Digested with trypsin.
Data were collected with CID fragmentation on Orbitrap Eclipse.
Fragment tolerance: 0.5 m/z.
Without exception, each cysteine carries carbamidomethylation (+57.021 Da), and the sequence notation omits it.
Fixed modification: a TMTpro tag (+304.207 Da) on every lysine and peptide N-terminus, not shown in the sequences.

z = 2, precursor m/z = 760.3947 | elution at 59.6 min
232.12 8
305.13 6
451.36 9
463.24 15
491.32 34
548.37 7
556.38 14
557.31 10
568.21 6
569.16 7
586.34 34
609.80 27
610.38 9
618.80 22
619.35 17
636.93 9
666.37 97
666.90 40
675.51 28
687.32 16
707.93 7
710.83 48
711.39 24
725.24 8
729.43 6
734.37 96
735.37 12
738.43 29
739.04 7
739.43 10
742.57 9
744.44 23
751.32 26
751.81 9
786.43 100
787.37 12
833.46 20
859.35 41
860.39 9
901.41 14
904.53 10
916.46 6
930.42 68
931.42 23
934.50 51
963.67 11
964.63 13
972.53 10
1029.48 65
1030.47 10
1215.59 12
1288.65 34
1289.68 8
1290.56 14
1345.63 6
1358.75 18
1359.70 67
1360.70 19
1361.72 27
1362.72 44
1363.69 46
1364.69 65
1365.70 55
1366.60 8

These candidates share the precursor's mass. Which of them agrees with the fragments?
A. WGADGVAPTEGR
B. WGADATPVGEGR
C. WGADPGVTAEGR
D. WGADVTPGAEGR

D. For the b and y ions, the match counts are 13 for A, 12 for B, 12 for C and 16 for D.

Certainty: very high, 99%
Marked peaks: y2 at 232.12, y9^2+ at 451.36, a1 at 463.24, b1 at 491.32, b2 at 548.37, y6-18 at 568.21, y6-17 at 569.16, y6 at 586.34, b3 at 619.35, y7 at 687.32, b4 at 734.37, b4 M+1 at 735.37, prec-18^2+ at 751.32, y8 at 786.43, y8 M+1 at 787.37, b5 at 833.46, y9 at 901.41, b6-18 at 916.46, b6 at 934.50, y10 at 972.53, y11 at 1029.48, y11 M+1 at 1030.47, b10 at 1288.65, b10 M+1 at 1289.68, b11 at 1345.63